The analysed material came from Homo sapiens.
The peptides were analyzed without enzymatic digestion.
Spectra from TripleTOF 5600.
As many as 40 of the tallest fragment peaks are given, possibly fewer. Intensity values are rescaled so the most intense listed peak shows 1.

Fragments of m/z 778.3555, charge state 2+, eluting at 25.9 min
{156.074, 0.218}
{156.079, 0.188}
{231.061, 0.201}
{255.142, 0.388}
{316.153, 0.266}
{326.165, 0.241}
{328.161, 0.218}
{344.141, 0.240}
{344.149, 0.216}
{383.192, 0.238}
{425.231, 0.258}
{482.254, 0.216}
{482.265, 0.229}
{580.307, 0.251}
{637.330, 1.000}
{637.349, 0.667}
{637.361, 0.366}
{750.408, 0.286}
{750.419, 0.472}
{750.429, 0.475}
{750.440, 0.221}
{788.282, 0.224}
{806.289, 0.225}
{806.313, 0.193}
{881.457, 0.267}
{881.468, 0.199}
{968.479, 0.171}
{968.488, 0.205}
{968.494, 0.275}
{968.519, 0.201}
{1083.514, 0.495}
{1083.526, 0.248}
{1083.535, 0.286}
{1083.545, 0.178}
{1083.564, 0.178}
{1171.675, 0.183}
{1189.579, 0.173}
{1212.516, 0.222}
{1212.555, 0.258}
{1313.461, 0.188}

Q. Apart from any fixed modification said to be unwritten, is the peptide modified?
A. No modification to report.

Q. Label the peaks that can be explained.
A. y1 +H 156.079, y2 +V 255.142, y5 +PEV 580.307, y6 +G 637.330, y7 +I 750.419, y8 +M 881.457, y9 +S 968.488, y10 +D 1083.514, y11 +E 1212.555, b2 +DD 231.061, b3 +L 344.149, b7 806.289, b7-H2O 788.282, a3 316.153, int GPEV 383.192

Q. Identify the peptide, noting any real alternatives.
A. DDLEDSMIGPEVVH (high)